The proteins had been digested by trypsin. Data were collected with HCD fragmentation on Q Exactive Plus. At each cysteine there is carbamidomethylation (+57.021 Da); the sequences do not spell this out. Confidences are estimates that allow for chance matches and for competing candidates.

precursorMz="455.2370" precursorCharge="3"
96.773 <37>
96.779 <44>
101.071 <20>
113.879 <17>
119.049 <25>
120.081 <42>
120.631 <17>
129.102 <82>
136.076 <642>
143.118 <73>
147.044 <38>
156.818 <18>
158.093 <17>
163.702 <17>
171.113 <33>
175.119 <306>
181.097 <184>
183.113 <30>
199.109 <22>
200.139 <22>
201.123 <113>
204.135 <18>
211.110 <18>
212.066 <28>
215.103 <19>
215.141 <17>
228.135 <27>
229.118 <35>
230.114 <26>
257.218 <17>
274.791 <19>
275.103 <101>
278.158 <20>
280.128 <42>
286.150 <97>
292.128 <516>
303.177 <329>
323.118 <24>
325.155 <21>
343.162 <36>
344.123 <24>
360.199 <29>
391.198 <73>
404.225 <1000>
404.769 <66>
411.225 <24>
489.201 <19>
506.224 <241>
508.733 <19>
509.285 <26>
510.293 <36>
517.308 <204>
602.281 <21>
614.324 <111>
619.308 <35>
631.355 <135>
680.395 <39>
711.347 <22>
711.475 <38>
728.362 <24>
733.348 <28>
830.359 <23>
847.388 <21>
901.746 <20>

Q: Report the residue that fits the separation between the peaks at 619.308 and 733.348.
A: Taking the difference yields 114.040, in agreement with asparagine (N), residue mass 114.043.

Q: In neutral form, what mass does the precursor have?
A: 1362.689 Da; that is (m/z − 1.00728) times 3.

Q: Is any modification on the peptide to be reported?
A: Negative.

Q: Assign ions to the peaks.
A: y1 = 175.119, y2 = 303.177, y3 = 404.225, y4 = 517.308, y5 = 631.355, b2 = 292.128, b3 = 391.198, b4 = 506.224, b5 = 619.308, b6 = 733.348, b7 = 847.388, y1-NH3 = 158.093, y2-NH3 = 286.150, y5-NH3 = 614.324, y6-NH3 = 728.362, b2-NH3 = 275.103, b4-NH3 = 489.201, b5-NH3 = 602.281, int(QV-CO) = 200.139, int(DI-CO) = 201.123, int(VD) = 215.103, int(LT) = 215.141, int(QV) = 228.135, int(DI) = 229.118, int(TQ) = 230.114, int(QVD) = 343.162, Imm-Q = 101.071, Imm-Y = 136.076

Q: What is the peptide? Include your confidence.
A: {"YQVDINNLTQR": "99%"}

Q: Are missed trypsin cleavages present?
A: It has none.

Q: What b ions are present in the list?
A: b2, b3, b4, b5, b6 and b7.

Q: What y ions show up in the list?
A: y1, y2, y3, y4 and y5.